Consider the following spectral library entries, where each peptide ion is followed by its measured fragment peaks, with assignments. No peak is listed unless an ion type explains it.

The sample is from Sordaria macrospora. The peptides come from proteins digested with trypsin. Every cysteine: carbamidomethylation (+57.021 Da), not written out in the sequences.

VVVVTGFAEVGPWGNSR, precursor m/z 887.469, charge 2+
171.149   19% (a2)
199.144   54% (b2)
201.123   6% (int. VT)
282.181   5% (int. VVT-H2O)
298.212   45% (b3)
300.191   8% (int. VVT)
369.285   6% (a4)
397.280   6% (b4)
399.262   7% (int. VVVT)
433.217   6% (y4)
498.326   5% (b5)
716.345   27% (y6)
756.341   5% (y7-NH3)
773.365   88% (y7)
872.438   45% (y8)
902.493   7% (b9)
1001.477   40% (y9)
1072.516   62% (y10)
1219.583   27% (y11)
1276.610   74% (y12)
1377.654   100% (y13)
1476.718   29% (y14)
1575.790   14% (y15)
Certainty: secure, 99%

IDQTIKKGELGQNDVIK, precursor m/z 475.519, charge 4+
147.112   100% (y1)
201.123   21% (a2)
229.118   24% (b2)
230.077   15% (int. ND)
242.185   15% (y2-H2O)
244.092   67% (int. DQ)
260.197   74% (y2)
327.129   26% (int. DQT-H2O)
329.145   29% (int. NDV)
345.138   25% (int. DQT)
359.264   37% (y3)
440.212   16% (b4-H2O)
458.222   17% (b4)
588.334   69% (y5)
699.363   23% (y6-NH3)
756.386   41% (y7-NH3)
773.414   52% (y7)
1072.557   16% (y10)
1328.741   31% (y12)
1768.941   69% (y16-NH3)
Certainty: secure, 99%

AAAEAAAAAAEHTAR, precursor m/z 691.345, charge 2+
115.086   8% (a2)
143.081   25% (b2)
173.092   5% (int. TA)
175.119   5% (y1)
201.087   21% (int. AE)
214.118   30% (b3)
272.124   32% (int. AAE)
285.156   13% (int. AAAA)
315.166   8% (a4)
325.151   17% (b4-H2O)
343.160   27% (b4)
347.204   6% (y3)
386.204   8% (a5)
396.188   16% (b5-H2O)
414.197   26% (b5)
457.240   5% (a6)
467.225   8% (b6-H2O)
484.263   19% (y4)
485.235   27% (b6)
556.271   21% (b7)
613.306   13% (y5)
627.309   7% (b8)
684.344   37% (y6)
698.350   5% (b9)
755.379   59% (y7)
826.416   89% (y8)
897.454   100% (y9)
968.493   91% (y10)
1039.525   53% (y11)
1168.561   11% (y12)
Certainty: secure, 99%

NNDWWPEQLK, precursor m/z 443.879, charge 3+
129.102   6% (y1-H2O)
130.086   3% (y1-NH3)
147.113   5% (y1)
159.092   31% (immonium W)
199.107   4% (int. PE-CO)
212.066   7% (b2-NH3)
227.102   10% (int. PE)
229.093   14% (b2)
260.196   4% (y2)
302.113   3% (int. DW)
327.092   5% (b3-NH3)
344.120   16% (b3)
355.161   32% (int. PEQ)
370.245   7% (y3-H2O)
371.230   8% (y3-NH3)
388.256   8% (y3)
468.244   9% (int. PEQL)
499.289   8% (y4-H2O)
517.297   13% (y4)
530.197   3% (b4)
596.340   3% (y5-H2O)
614.350   100% (y5)
Certainty: secure, 99%

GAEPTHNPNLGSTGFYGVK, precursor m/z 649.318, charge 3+
136.074   7% (immonium Y)
147.112   11% (y1)
212.102   11% (int. NP)
252.108   13% (int. HN)
258.108   7% (b3)
303.202   20% (y3)
450.209   28% (int. PTHN)
466.265   22% (y4)
613.332   14% (y5)
670.358   41% (y6)
707.308   20% (b7)
771.406   28% (y7)
858.436   28% (y8)
897.441   8% (y9-H2O)
901.382   12% (b9-NH3)
915.454   100% (y9)
918.406   24% (b9)
1028.532   17% (y10)
1222.599   14% (y12-NH3)
Certainty: secure, 99%

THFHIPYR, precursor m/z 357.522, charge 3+
74.060   8% (a1)
86.097   100% (immonium L/I)
110.071   12% (immonium H)
120.081   8% (immonium F)
136.075   3% (immonium Y)
175.119   30% (y1)
233.129   4% (int. PY-CO)
239.114   16% (b2)
257.139   13% (int. HF-CO)
261.122   3% (int. PY)
285.134   11% (int. HF)
321.153   5% (y2-NH3)
338.182   14% (y2)
386.181   29% (b3)
417.222   4% (y3-H2O)
418.207   13% (y3-NH3)
422.192   6% (int. HFH)
435.235   99% (y3)
495.245   17% (a4)
523.240   32% (b4)
548.317   9% (y4)
Certainty: secure, 99%